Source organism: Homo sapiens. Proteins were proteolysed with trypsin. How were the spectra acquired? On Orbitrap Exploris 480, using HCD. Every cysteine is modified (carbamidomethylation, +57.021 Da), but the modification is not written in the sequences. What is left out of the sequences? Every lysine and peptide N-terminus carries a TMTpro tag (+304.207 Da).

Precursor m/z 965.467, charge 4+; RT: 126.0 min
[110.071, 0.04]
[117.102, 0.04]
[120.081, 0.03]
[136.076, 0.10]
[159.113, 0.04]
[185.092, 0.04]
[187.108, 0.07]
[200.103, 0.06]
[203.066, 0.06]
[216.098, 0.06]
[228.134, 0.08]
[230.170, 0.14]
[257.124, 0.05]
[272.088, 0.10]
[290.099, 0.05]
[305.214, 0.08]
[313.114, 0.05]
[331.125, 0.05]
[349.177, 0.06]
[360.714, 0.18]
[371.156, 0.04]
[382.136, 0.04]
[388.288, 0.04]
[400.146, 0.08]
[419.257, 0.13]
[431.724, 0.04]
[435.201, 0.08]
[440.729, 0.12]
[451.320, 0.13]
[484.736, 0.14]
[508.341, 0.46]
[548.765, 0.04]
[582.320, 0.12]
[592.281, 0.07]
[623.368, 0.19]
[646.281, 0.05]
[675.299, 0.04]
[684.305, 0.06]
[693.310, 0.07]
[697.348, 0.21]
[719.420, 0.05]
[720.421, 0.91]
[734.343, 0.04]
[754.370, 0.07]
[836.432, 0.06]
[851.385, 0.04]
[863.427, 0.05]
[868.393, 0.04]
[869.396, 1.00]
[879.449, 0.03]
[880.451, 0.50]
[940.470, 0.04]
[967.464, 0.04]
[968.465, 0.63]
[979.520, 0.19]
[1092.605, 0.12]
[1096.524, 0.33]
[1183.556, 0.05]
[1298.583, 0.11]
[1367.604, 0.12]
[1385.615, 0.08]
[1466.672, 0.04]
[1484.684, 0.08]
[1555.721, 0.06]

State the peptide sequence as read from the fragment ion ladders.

Since the precursor at m/z 965.467 has charge 4+, its neutral mass is 3857.839 Da.

The y ladder begins at 19.018 (water plus a proton) and is read from the C-terminus:
y1 451.320: +432.302 = K(+304.21)
y2 508.341: +57.021 = G
y3 623.368: +115.027 = D
y4 720.421: +97.053 = P
y5 880.451: +160.030 = C(+57.02)
y6 979.520: +99.069 = V
y7 1092.605: +113.085 = L/I
The gap from the last y ion to the whole peptide (MH+) is 2766.24, which corresponds to unidentified residues

b ions read from the N-terminal end; the starting point is a proton (1.007):
b1 419.257: +418.250 = N with the terminal +304.21
b2 582.320: +163.063 = Y
b3 697.348: +115.028 = D
b4 754.370: +57.022 = G
b5 869.396: +115.026 = D
b6 968.465: +99.069 = V
b7 1096.524: +128.059 = Q
b8 1183.556: +87.032 = S
b9 1298.583: +115.027 = D
b10 1385.615: +87.032 = S
b11 1484.684: +99.069 = V
b12 1555.721: +71.037 = A

Between the cleavages of b 1555.721 and y 1092.605, by the precursor mass: 1211.53 = unidentified residues

These singly charged ions give only part of the sequence: NYDGDVQSDSVA{1211.53}LVCPDGK. Any L could be I.

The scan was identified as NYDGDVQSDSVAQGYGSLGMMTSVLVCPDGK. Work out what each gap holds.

QGYGSLGMMTSV accounts for the 1211.53 gap (calc. 1211.531).
The whole peptide comes to 3857.841 Da, against 3857.839 measured.

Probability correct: 99%
Labelled peaks: 451.32 y1; 508.34 y2; 623.37 y3; 720.42 y4; 360.71 y4++; 880.45 y5; 440.73 y5++; 979.52 y6; 1092.61 y7; 419.26 b1; 582.32 b2; 697.35 b3; 754.37 b4; 869.40 b5; 968.47 b6; 1096.52 b7; 1183.56 b8; 1298.58 b9; 1385.62 b10; 1484.68 b11; 1555.72 b12; 863.43 y5-NH3; 431.72 y5-H2O++; 851.39 b5-H2O; 1367.60 b10-H2O; 1466.67 b11-H2O; 940.47 a6; 159.11 internal SV-CO; 187.11 internal SV; 200.10 internal AQ; 203.07 internal SD; 216.10 internal QS; 228.13 internal VQ; 257.12 internal AQG; 272.09 internal SDS-H2O; 290.10 internal SDS; 313.11 internal QSD-H2O; 331.13 internal QSD; 136.08 immonium Y; 305.21 whole tag